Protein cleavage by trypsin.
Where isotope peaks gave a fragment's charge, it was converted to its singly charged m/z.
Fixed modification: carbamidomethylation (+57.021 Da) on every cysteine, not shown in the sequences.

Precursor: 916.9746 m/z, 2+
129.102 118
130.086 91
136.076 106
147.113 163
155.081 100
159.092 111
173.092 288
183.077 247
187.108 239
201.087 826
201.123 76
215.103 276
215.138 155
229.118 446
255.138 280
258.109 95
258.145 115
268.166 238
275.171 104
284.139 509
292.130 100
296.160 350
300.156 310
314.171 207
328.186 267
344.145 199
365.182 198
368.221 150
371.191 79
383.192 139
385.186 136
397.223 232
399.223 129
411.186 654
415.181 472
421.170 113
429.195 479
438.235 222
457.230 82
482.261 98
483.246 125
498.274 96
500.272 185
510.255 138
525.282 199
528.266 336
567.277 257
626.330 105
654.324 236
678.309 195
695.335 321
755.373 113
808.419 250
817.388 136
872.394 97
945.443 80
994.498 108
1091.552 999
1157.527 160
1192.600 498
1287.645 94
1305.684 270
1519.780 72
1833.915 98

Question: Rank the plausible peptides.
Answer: EAIDVITPWIQEYQK (confident, 99%)

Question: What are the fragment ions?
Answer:
y1-H2O 129.102
y1-NH3 130.086
imm. Y 136.076
y1 147.113
imm. W 159.092
a2 173.092
b2-H2O 183.077
int(DV-CO) 187.108
b2 201.087
int(ID-CO) 201.123
int(DV) 215.103
int(IT) 215.138
int(ID) 229.118
int(QE) 258.109
y2-NH3 258.145
y2 275.171
int(PW) 284.139
int(YQ) 292.130
b3-H2O 296.160
int(AID) 300.156
b3 314.171
int(IDV) 328.186
int(IQE) 371.191
int(TPW) 385.186
int(PWI) 397.223
int(AIDV) 399.223
b4-H2O 411.186
int(QEY) 421.170
b4 429.195
y3 438.235
int(ITPW) 498.274
a5 500.272
b5-H2O 510.255
int(PWIQ) 525.282
b5 528.266
y4 567.277
int(PWIQE) 654.324
y5-NH3 678.309
y5 695.335
y6 808.419
int(PWIQEY) 817.388
y7 994.498
y8 1091.552
y9 1192.600
y10 1305.684
y12 1519.780

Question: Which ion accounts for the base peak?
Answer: mz=1091.552; ion=y8; description=the last 8 residues (PWIQEYQK), charge 1+

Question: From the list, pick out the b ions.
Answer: b2, b3, b4 and b5.

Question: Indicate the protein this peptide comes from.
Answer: Tryptophan--tRNA ligase, cytoplasmic (LOC118275475, A0A9R0EPW0, Spodoptera frugiperda), residues 365 to 379; it is shared, with other genes numbering 1.